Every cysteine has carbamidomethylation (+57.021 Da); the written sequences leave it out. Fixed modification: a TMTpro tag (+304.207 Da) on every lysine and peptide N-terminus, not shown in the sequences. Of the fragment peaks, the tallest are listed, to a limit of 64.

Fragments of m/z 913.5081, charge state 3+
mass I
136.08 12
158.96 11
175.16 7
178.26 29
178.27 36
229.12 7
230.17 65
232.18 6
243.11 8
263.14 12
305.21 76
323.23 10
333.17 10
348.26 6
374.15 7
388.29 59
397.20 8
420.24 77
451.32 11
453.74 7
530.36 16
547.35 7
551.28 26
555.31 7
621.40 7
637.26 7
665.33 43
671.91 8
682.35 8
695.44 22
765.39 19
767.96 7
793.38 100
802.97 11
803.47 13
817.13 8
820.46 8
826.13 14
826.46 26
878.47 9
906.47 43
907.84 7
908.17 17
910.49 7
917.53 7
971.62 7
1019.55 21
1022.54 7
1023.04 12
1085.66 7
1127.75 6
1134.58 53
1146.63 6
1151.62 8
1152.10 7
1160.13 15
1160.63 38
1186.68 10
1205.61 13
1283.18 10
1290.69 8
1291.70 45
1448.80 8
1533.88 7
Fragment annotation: 263.14: y2 +PF | 695.44: y3 +K | 1127.75: y4 +K | 621.40: y5++ +N | 1533.88: y7 +YE | 802.97: y8++ +A | 1160.13: y14++ | 420.24: b1 +D | 551.28: b2 +M | 665.33: b3 +N | 793.38: b4 +Q | 906.47: b5 +I | 1019.55: b6 +L | 1134.58: b7 +D | 1205.61: b8 +A | 1022.54: b12++ | 1151.62: y14-NH3++ | 765.39: a4 | 878.47: a5 | 229.12: LD internal | 243.11: NQ internal | 374.15: MNQ internal | 530.36: KP internal | 547.35: NK internal | 136.08: immonium Y | 305.21: whole tag | 803.47: y8++ 13C | 1023.04: b12++ 13C | 1160.63: y14++ 13C
Peptide candidates:
* DMNQILDAYENKKPF (99%)
Modifications: only the fixed ones; Chemical formula: C105[13C]21H199N23[15N]6O35S; Monoisotopic mass: 2737.4931 Da; Matched intensity: 58%; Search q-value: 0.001; Neutral mass: 2737.502 Da; Order not fixed by the main ion series: Y9-E10, P14-F15

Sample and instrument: The sample was sourced from Mus musculus. Sample details: material: heart. The sample was digested using trypsin. The instrument in this experiment was Orbitrap Fusion Lumos; ions were fragmented by HCD.